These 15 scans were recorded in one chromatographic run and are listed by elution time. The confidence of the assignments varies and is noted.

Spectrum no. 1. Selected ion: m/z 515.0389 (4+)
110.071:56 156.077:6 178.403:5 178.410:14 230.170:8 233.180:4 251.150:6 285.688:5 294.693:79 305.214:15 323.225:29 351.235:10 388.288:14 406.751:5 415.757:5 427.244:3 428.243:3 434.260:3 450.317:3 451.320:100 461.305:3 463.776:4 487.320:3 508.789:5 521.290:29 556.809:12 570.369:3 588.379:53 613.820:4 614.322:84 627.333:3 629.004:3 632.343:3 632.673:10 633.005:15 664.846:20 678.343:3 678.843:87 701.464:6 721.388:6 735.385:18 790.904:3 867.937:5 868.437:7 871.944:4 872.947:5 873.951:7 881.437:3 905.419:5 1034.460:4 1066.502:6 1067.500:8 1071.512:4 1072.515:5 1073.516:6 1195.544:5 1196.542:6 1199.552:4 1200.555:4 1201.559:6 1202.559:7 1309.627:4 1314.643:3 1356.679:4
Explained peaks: 110.07 (immonium H) | 251.15 (internal-LH) | 294.69 (y2++) | 305.21 (whole tag) | 351.24 (y3++) | 406.75 (y4-H2O++) | 415.76 (y4++) | 434.26 (b1) | 451.32 (y1) | 570.37 (y2-H2O) | 588.38 (y2) | 614.32 (b7++) | 678.84 (b8++) | 701.46 (y3) | 735.39 (b9++) | 1356.68 (b8)
Sequence: [TMTpro]-ELEERIMELHK[TMTpro] plus a sodium ion in place of a proton (+21.982 Da), site not determined
Reliability: probable, 90%
Neutral mass: 2056.126 Da

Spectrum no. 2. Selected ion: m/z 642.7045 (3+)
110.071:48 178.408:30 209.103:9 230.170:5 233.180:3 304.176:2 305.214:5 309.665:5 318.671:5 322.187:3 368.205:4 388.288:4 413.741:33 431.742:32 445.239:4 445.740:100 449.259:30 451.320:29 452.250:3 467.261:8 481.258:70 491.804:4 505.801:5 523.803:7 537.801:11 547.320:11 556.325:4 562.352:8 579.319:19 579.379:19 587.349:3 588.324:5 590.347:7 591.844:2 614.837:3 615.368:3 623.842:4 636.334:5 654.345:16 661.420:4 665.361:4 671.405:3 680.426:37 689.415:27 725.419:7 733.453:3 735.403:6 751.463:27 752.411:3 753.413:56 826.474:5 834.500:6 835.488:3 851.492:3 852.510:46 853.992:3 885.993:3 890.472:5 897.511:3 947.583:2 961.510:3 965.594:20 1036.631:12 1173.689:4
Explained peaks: 110.07 (immonium H) | 209.10 (internal-HA) | 305.21 (whole tag) | 322.19 (internal-HAI) | 445.74 (b5++) | 451.32 (y1) | 452.25 (b1) | 481.26 (b6++) | 537.80 (b7++) | 562.35 (y2-NH3) | 579.32 (b8-H2O++) | 579.38 (y2) | 587.35 (y8++) | 588.32 (b8++) | 590.35 (b3-CH4SO) | 614.84 (b9-H2O++) | 623.84 (b9++) | 636.33 (b3-H2O) | 654.35 (b3) | 665.36 (b10-H2O++) | 680.43 (y3) | 689.42 (b4-CH4SO) | 725.42 (a4) | 733.45 (y4-H2O) | 735.40 (b4-H2O) | 751.46 (y4) | 753.41 (b4) | 826.47 (b5-CH4SO) | 834.50 (y5-H2O) | 835.49 (y5-NH3) | 852.51 (y5) | 890.47 (b5) | 897.51 (b6-CH4SO) | 947.58 (y6-H2O) | 961.51 (b6) | 965.59 (y6) | 1036.63 (y7) | 1173.69 (y8)
Sequence: [TMTpro]-M[Oxidation]TTVHAITATQK[TMTpro]
Reliability: secure, 99%
Explained intensity: 74% | Neutral mass: 1925.092 Da | Termini: one end was not made by the enzyme | Order not shown by the fragments: none

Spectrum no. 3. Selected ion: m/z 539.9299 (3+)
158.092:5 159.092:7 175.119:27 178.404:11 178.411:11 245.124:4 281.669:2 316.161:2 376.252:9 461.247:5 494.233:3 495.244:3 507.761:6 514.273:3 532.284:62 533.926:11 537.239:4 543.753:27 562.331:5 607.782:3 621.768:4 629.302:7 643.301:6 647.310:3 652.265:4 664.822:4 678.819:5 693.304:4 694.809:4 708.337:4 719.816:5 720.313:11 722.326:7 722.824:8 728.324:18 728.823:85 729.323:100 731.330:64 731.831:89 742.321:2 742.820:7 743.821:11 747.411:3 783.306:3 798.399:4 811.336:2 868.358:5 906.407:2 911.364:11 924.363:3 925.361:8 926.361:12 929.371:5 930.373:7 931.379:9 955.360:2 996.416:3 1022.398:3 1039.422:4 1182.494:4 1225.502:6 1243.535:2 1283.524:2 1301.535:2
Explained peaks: 158.09 (y1-NH3) | 159.09 (immonium W) | 175.12 (y1) | 245.12 (y2-NH3) | 316.16 (y3-NH3) | 376.25 (b1) | 461.25 (y5) | 514.27 (y6-H2O) | 532.28 (y6) | 533.93 (parent-H2O+++) | 562.33 (b2) | 621.77 (y12++) | 652.27 (y7-NH3) | 747.41 (b4) | 783.31 (y8-NH3) | 911.36 (y10-NH3) | 1039.42 (y11-NH3) | 1225.50 (y12-NH3)
Sequence: [TMTpro]-AWQGAMDAGAASR and a sodium ion in place of a proton (+21.982 Da), position not fixed by the fragments
Reliability: probable, 90%
Neutral mass: 1616.768 Da

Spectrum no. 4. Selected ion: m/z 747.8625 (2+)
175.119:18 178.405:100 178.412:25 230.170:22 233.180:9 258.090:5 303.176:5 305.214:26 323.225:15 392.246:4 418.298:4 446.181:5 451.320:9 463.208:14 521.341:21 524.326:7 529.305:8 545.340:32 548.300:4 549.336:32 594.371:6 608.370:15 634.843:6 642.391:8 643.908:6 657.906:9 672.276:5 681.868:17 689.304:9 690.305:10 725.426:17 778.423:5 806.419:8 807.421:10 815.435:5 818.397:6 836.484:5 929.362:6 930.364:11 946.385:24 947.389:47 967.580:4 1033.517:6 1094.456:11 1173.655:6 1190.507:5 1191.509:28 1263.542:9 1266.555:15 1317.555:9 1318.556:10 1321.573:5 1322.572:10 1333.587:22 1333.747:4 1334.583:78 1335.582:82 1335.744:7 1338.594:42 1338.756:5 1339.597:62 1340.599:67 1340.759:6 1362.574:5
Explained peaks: 175.12 (y1) | 303.18 (y3) | 305.21 (whole tag) | 446.18 (y4-NH3) | 463.21 (y4) | 521.34 (a2) | 549.34 (b2) | 672.28 (y6-NH3) | 689.30 (y6) | 778.42 (a4) | 806.42 (b4) | 929.36 (y8-NH3) | 946.39 (y8)
Sequence: [TMTpro]-PFPC[Carbamidomethyl]PEC[Carbamidomethyl]GAR
Reliability: probable, 85%
Explained intensity: 16% | Neutral mass: 1493.710 Da | Order not shown by the fragments: P1-F2, P3-C4, P5-E6, G8-A9

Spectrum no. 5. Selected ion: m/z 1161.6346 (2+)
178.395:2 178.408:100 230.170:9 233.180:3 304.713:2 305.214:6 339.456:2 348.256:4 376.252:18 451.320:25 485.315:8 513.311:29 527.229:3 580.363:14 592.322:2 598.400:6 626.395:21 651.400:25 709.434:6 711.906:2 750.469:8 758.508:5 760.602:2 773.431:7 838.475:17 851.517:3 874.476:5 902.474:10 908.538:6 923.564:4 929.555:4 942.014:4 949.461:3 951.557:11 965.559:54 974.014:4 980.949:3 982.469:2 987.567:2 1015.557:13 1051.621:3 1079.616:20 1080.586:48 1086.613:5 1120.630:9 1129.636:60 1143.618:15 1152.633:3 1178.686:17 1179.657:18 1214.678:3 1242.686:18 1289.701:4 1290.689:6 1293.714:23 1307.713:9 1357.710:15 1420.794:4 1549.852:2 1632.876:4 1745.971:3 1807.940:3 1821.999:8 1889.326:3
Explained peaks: 305.21 (whole tag) | 348.26 (a1) | 376.25 (b1) | 451.32 (y1) | 485.32 (a2) | 513.31 (b2) | 527.23 (internal-HLM[Oxidation]E) | 580.36 (y2) | 598.40 (a3) | 626.40 (b3) | 651.40 (y3) | 709.43 (b4-CH4SO) | 750.47 (y4) | 773.43 (b4) | 838.48 (b5-CH4SO) | 851.52 (y5) | 874.48 (a5) | 902.47 (b5) | 908.54 (y6) | 942.01 (y15-CH4SO++) | 951.56 (b6-CH4SO) | 965.56 (y7) | 974.01 (y15++) | 987.57 (a6) | 1015.56 (b6) | 1079.62 (b7-CH4SO) | 1080.59 (y8) | 1129.64 (parent-CH4SO++) | 1143.62 (b7) | 1152.63 (parent-H2O++) | 1178.69 (b8-CH4SO) | 1179.66 (y9) | 1242.69 (b8) | 1289.70 (y10-H2O) | 1290.69 (y10-NH3) | 1293.71 (b9-CH4SO) | 1307.71 (y10) | 1357.71 (b9) | 1420.79 (y11) | 1549.85 (y12) | 1632.88 (y13-CH4SO) | 1745.97 (y14-CH4SO)
Sequence: [TMTpro]-AHLM[Oxidation]EIQVN[Deamidated]GGTVAEK[TMTpro]
Reliability: secure, 99%
Explained intensity: 76% | Neutral mass: 2321.255 Da | Order not shown by the fragments: none

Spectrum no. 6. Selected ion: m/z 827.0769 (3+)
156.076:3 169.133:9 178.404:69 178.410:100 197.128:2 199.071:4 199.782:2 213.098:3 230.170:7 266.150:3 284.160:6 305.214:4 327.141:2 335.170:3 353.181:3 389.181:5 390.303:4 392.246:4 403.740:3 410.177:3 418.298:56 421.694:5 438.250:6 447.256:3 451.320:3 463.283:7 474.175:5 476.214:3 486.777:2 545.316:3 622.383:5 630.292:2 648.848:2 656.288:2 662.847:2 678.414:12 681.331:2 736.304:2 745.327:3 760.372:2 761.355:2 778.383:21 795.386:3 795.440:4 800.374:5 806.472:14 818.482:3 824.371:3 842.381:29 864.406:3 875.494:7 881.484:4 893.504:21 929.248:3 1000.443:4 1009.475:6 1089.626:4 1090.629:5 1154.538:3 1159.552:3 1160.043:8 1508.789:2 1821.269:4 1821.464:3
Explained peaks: 156.08 (y1) | 213.10 (y2) | 266.15 (internal-SPV-H2O) | 284.16 (internal-SPV) | 305.21 (whole tag) | 327.14 (y3) | 389.18 (internal-PYQ) | 390.30 (a1) | 410.18 (y4-CH4SO) | 418.30 (b1) | 421.69 (y8++) | 474.18 (y4) | 476.21 (internal-PYQS) | 630.29 (internal-PGTIM[Oxidation]N) | 678.41 (b3) | 681.33 (y7-CH4SO) | 745.33 (y7) | 778.38 (y8-CH4SO) | 806.47 (b4) | 824.37 (y8-H2O) | 842.38 (y8) | 875.49 (b5-H2O) | 893.50 (b5) | 1000.44 (y10) | 1089.63 (b7) | 1090.63 (b7 13C)
Sequence: [TMTpro]-IPYQSPVSSSESAPGTIM[Oxidation]NGH
Reliability: secure, 99%
Explained intensity: 43% | Neutral mass: 2478.209 Da | Termini: one end was not made by the enzyme | Order not shown by the fragments: P2-Y3, P6-V7, S8-E11, S12-A13, G15-I17

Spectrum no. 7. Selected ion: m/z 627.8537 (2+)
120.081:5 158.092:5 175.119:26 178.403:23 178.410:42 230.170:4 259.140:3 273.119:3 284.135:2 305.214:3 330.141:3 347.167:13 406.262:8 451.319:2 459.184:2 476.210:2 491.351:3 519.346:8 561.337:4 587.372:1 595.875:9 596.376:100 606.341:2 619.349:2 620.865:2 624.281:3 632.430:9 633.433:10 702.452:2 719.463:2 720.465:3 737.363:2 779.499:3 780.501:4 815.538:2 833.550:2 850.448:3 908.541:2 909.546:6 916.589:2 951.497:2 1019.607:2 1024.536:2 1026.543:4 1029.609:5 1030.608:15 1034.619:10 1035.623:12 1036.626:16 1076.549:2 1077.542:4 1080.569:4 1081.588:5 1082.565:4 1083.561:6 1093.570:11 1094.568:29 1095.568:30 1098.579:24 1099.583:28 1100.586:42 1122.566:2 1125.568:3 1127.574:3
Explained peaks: 120.08 (immonium F) | 158.09 (y1-NH3) | 175.12 (y1) | 273.12 (y2-NH3) | 305.21 (whole tag) | 330.14 (y3-NH3) | 347.17 (y3) | 406.26 (b1) | 459.18 (y4-NH3) | 476.21 (y4) | 491.35 (a2) | 519.35 (b2) | 632.43 (b3) | 779.50 (b4) | 908.54 (b5)
Sequence: [TMTpro]-TLLFEGDR
Reliability: secure, 99%
Explained intensity: 16% | Neutral mass: 1253.693 Da | Termini: one end was not made by the enzyme | Order not shown by the fragments: G6-D7

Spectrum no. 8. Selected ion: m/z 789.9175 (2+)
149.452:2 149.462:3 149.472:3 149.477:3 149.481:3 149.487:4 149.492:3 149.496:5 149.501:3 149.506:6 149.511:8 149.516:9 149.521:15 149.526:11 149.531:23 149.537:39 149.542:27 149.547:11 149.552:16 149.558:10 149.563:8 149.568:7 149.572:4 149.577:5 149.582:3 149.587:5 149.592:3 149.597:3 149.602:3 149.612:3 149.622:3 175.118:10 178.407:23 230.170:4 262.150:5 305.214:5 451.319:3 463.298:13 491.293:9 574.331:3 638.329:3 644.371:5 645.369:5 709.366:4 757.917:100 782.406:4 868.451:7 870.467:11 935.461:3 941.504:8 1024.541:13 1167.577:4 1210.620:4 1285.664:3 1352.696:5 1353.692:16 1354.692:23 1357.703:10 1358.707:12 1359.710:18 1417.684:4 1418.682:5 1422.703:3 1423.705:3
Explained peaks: 175.12 (y1) | 305.21 (whole tag) | 463.30 (a1) | 491.29 (b1) | 574.33 (b2-CH4SO) | 638.33 (b2) | 644.37 (y6) | 645.37 (b3-CH4SO) | 709.37 (b3) | 757.92 (parent-CH4SO++) | 870.47 (y8) | 935.46 (b5) | 941.50 (y9) | 1024.54 (y10-CH4SO)
Sequence: [TMTpro]-WM[Oxidation]APEVAAVER
Reliability: favoured, 65%
Neutral mass: 1577.820 Da

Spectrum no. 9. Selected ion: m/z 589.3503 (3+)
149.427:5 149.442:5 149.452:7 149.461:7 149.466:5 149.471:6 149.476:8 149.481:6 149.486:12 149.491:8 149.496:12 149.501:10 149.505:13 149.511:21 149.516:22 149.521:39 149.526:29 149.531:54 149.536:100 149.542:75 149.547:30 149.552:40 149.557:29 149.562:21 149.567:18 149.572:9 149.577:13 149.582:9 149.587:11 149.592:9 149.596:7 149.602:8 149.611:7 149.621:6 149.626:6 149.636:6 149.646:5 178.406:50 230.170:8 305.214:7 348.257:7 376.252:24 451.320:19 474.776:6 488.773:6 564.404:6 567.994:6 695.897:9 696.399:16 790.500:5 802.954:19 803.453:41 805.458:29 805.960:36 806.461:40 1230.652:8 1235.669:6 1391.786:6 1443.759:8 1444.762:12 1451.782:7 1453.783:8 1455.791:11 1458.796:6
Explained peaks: no assignments
Sequence: no confident match
Neutral mass: 1765.029 Da

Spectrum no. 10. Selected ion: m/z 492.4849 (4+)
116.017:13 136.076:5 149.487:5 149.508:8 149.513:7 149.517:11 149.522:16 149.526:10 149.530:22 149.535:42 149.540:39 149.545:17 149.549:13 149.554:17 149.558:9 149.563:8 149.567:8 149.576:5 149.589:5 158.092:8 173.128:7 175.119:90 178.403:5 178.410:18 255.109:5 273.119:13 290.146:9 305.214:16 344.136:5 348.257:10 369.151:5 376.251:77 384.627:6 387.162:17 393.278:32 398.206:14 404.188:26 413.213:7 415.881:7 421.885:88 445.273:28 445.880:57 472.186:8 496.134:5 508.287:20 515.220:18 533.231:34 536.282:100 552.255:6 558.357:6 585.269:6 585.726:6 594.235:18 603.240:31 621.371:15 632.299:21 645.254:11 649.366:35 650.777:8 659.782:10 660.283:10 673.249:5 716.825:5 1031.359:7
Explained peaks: 136.08 (immonium Y) | 158.09 (y1-NH3) | 175.12 (y1) | 273.12 (y2-NH3) | 290.15 (y2) | 305.21 (whole tag) | 348.26 (a1) | 376.25 (b1) | 384.63 (y6-NH3++) | 387.16 (y3-NH3) | 404.19 (y3) | 496.13 (internal-D[Cation:Ca]VEN) | 508.29 (a2) | 515.22 (y4-H2O) | 533.23 (y4) | 536.28 (b2) | 594.24 (y10-H2O++) | 603.24 (y10++) | 621.37 (a3) | 632.30 (y5) | 649.37 (b3) | 650.78 (y11-H2O++) | 659.78 (y11++) | 660.28 (y11++ 13C)
Sequence: [TMTpro]-AC[Carbamidomethyl]LISLGYDVENDR with a calcium ion in place of two protons (+37.947 Da) (unlocalised)
Reliability: probable, 90%
Neutral mass: 1965.910 Da

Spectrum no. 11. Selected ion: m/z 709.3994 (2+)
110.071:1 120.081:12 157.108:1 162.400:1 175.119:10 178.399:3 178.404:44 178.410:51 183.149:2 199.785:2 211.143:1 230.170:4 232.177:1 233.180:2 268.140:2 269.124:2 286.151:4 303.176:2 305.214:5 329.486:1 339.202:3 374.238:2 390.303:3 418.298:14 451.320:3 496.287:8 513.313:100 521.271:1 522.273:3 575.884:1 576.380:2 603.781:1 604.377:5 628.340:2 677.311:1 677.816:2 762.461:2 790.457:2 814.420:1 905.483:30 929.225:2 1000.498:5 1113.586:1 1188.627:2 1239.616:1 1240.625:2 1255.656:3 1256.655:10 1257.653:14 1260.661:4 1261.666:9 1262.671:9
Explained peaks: 157.11 (y1-H2O) | 175.12 (y1) | 183.15 (internal-PI-CO) | 211.14 (internal-PI) | 286.15 (y2-NH3) | 303.18 (y2) | 305.21 (whole tag) | 339.20 (internal-PIQ) | 390.30 (a1) | 418.30 (b1) | 496.29 (y4-NH3) | 513.31 (y4) | 576.38 (a2) | 604.38 (b2) | 628.34 (y5) | 762.46 (a3) | 790.46 (b3) | 814.42 (y6) | 905.48 (b4) | 1000.50 (y7)
Sequence: [TMTpro]-LWWDPIQR
Reliability: secure, 99%
Explained intensity: 51% | Neutral mass: 1416.784 Da | Termini: one end was not made by the enzyme | Order not shown by the fragments: P5-I6

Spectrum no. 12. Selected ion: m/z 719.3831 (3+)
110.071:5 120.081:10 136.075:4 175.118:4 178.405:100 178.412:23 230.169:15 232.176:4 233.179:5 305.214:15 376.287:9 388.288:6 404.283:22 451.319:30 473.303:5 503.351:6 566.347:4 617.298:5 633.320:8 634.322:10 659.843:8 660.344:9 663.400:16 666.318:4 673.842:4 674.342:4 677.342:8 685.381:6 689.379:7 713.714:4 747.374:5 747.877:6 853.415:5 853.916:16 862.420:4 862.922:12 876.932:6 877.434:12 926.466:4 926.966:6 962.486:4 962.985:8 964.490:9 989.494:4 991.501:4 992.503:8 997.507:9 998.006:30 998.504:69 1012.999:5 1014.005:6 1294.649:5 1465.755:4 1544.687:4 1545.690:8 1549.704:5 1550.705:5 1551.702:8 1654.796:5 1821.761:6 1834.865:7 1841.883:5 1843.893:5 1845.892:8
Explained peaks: no assignments
Sequence: no confident match
Neutral mass: 2155.127 Da

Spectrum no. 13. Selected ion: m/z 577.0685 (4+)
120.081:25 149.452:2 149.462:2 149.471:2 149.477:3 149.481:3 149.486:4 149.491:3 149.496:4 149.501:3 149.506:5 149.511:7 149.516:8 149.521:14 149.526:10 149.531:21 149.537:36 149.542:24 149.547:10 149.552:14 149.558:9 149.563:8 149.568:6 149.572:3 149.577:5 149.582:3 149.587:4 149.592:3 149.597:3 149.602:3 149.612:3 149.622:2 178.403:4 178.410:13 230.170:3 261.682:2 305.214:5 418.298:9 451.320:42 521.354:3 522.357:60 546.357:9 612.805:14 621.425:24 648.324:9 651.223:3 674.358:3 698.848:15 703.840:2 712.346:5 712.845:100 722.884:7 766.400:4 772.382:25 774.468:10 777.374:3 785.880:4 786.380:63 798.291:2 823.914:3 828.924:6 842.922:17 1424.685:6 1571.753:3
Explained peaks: 120.08 (immonium F) | 261.68 (y2++) | 305.21 (whole tag) | 418.30 (b1) | 451.32 (y1) | 522.36 (y2) | 546.36 (b2) | 621.43 (y3) | 674.36 (y9++) | 722.88 (y10++) | 766.40 (y11++) | 774.47 (b4) | 823.91 (y12++) | 1424.69 (b10) | 1571.75 (b11)
Sequence: [TMTpro]-LQLDSPEDAEFIVAK[TMTpro] with a sodium ion in place of a proton (+21.982 Da) (unlocalised)
Reliability: probable, 90%
Neutral mass: 2304.245 Da

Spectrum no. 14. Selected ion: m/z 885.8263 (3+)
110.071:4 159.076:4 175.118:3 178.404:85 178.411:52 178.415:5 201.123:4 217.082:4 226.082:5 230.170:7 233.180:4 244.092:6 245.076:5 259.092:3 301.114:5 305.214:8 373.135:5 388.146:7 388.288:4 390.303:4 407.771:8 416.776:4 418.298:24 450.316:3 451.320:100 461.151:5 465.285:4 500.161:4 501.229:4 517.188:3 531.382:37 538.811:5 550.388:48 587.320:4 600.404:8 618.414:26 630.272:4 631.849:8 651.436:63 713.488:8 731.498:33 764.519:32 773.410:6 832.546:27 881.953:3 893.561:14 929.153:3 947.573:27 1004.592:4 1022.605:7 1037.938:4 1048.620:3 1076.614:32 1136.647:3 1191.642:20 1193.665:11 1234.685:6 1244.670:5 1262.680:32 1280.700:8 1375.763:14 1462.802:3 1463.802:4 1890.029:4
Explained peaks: 201.12 (internal-IS) | 217.08 (internal-TD) | 226.08 (internal-NE-H2O) | 244.09 (internal-NE) | 245.08 (internal-DE) | 259.09 (internal-EE) | 301.11 (internal-GNE) | 305.21 (whole tag) | 373.14 (internal-NEE) | 388.15 (internal-SGNE) | 390.30 (a1) | 418.30 (b1) | 451.32 (y1) | 461.15 (internal-TDEN[Deamidated]) | 531.38 (b2) | 550.39 (y2) | 600.40 (b3-H2O) | 618.41 (b3) | 631.85 (y9-H2O++) | 651.44 (y3) | 713.49 (b4-H2O) | 731.50 (b4) | 764.52 (y4) | 832.55 (b5) | 893.56 (y5) | 947.57 (b6) | 1004.59 (y6-H2O) | 1022.61 (y6) | 1048.62 (a7) | 1076.61 (b7) | 1136.65 (y7) | 1191.64 (b8) | 1193.67 (y8) | 1234.69 (a9) | 1244.67 (b9-H2O) | 1262.68 (b9) | 1280.70 (y9) | 1375.76 (b10) | 1462.80 (b11) | 1463.80 (b11 13C)
Sequence: [TMTpro]-LISLTDEN[Deamidated]ALSGNEELTVK[TMTpro]
Reliability: secure, 99%
Explained intensity: 74% | Neutral mass: 2654.457 Da | Order not shown by the fragments: none

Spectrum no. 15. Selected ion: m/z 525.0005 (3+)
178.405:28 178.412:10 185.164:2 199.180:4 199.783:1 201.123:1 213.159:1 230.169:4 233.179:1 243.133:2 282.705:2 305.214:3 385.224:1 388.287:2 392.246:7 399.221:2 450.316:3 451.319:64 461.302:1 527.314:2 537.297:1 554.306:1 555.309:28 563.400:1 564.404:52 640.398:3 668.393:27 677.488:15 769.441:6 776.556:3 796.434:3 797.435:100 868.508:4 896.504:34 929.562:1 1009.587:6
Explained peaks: 185.16 (internal-VL-CO) | 213.16 (internal-VL) | 243.13 (internal-LE) | 282.71 (y2++) | 305.21 (whole tag) | 392.25 (b1) | 451.32 (y1) | 527.31 (a2) | 537.30 (b2-H2O) | 555.31 (b2) | 564.40 (y2) | 640.40 (a3) | 668.39 (b3) | 677.49 (y3) | 769.44 (a4) | 776.56 (y4) | 797.44 (b4) | 868.51 (a5) | 896.50 (b5) | 1009.59 (b6)
Sequence: [TMTpro]-SYLEVLLK[TMTpro]
Reliability: secure, 99%
Explained intensity: 84% | Neutral mass: 1571.980 Da | Termini: one end was not made by the enzyme | Order not shown by the fragments: none

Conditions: The sample was taken from Homo sapiens. Cleavage enzyme: trypsin. The instrument in this experiment was Orbitrap Fusion Lumos; ions were fragmented by HCD.